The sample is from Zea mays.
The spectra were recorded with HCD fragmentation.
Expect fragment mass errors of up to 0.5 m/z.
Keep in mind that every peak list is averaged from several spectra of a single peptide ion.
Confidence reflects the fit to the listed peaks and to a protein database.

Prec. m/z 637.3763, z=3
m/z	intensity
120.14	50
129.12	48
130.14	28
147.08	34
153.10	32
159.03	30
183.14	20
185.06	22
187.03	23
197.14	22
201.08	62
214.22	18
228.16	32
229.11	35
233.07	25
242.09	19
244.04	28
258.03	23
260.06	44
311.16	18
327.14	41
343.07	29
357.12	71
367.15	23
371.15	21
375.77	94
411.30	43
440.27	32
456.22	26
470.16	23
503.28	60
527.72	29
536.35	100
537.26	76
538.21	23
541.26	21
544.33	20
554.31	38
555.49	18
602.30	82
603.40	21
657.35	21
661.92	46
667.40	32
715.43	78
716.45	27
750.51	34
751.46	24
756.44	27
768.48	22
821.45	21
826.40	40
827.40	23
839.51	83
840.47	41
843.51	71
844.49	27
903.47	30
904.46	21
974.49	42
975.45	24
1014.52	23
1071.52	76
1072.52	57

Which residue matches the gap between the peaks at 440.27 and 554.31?
The gap amounts to 114.04; the matching residue is asparagine (N) at residue mass 114.04.

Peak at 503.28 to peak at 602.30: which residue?
A residue mass of 99.07, that of valine (V), matches the observed gap of 99.02.

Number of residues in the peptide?
Its length is 17 residues.

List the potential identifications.
1. KVVLNLTAPMQLVNELK, very strong, 99%

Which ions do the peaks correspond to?
ion	m/z
y1-H2O	129.12
y1	147.08
b2	228.16
y2-H2O	242.09
y2	260.06
b3	327.14
y3-H2O	371.15
b4	440.27
y4	503.28
y9++ or b5-H2O	536.35
b5	554.31
b5 isotope	555.49
y5	602.30
y5 isotope	603.40
b6	667.40
y6	715.43
y6 isotope	716.45
b7	768.48
b8-H2O	821.45
b15++ or y7-NH3	826.40
b8	839.51
b8 isotope	840.47
y7	843.51
y7 isotope	844.49
y8	974.49
y8 isotope	975.45
y9	1071.52
y9 isotope	1072.52

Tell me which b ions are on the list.
b2, b3, b4, b5, b6, b7 and b8.

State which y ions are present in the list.
y1, y2, y4, y5, y6, y7, y8 and y9.

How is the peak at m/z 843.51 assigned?
m/z 843.51 is identified as y7, representing the last 7 residues (QLVNELK), charge 1+.